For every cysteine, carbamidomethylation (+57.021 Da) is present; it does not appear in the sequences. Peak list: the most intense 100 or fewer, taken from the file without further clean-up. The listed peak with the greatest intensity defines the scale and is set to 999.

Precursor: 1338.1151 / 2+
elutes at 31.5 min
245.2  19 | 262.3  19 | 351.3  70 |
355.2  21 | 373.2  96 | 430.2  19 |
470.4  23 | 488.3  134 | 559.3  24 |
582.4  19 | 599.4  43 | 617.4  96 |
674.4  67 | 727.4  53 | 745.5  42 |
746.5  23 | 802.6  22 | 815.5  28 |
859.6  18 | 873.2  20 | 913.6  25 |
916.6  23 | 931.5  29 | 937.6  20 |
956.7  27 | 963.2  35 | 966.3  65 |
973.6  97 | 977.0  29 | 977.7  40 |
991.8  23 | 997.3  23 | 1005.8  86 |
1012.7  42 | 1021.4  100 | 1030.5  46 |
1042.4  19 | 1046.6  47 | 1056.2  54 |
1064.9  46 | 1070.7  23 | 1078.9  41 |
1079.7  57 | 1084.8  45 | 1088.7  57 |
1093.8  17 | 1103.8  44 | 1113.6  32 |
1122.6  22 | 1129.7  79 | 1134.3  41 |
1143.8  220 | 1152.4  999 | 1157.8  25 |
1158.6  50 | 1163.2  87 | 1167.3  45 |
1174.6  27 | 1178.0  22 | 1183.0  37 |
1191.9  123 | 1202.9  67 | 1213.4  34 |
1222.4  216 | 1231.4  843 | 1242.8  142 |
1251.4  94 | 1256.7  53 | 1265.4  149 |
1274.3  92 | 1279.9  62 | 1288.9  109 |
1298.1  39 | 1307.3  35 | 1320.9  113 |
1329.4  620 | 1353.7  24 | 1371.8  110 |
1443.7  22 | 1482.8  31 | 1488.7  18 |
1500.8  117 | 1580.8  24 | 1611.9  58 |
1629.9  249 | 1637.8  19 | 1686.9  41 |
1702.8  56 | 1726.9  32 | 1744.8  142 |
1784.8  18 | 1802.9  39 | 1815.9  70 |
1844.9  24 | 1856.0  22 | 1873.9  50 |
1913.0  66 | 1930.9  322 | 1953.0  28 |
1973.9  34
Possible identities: {"VDGTPFQGEDEEELRGGLEEHGFK": "99%"}
Chemical formula: C115H171N31O43
Matched intensity: 67%
Bonds covered: 18 of 23
Order not fixed by the main ion series: G3-T4, P5-Q7, L18-E20
Peak annotations: y(3) (351.3) | y(4) (488.3) | y(7) (859.6) | y(8) (916.6) | y(9) (973.6) | y(10) (1129.7) | y(11) (1242.8) | y(12) (1371.8) | y(13) (1500.8) | y(14) (1629.9) | y(14)^2 (815.5) | y(15) (1744.8) | y(16) (1873.9) | y(16)^2 (937.6) | y(17) (1930.9) | y(20)^2 (1152.4) | y(22)^2 (1231.4) | y(23)^2 (1288.9) | b(4) (373.2) | b(7) (745.5) | b(8) (802.6) | b(9) (931.5) | b(10) (1046.6) | b(15) (1702.8) | b(21)^2 (1163.2) | b(22)^2 (1191.9) | b(23)^2 (1265.4) | y(12)-H2O (1353.7) | y(13)-H2O (1482.8) | y(14)-H2O (1611.9) | y(15)-H2O (1726.9) | y(16)-H2O (1856.0) | y(22)-H2O^2 (1222.4) | b(4)-H2O (355.2) | b(7)-H2O (727.4) | b(9)-H2O (913.6) | b(11)-NH3 (1158.6) | y(5) or b(6) (617.4) | parent-H2O^2 (1329.4)

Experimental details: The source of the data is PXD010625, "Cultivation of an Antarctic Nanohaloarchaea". Recorded for this sample: run type: fraction series; organism: Candidatus Nanohaloarchaeum antarcticus with Halorubrum lacusprofundi (enrichment co-culture); material: cells (whole cell protein extract); extract: SDS-PAGE gel slice, in-gel trypsin digest; fraction: gel slice 52-95 kDa. Proteins were subjected to digestion with trypsin. The spectra were recorded on Orbitrap Fusion Lumos. MS2 resolution: low (0.5 m/z tolerance).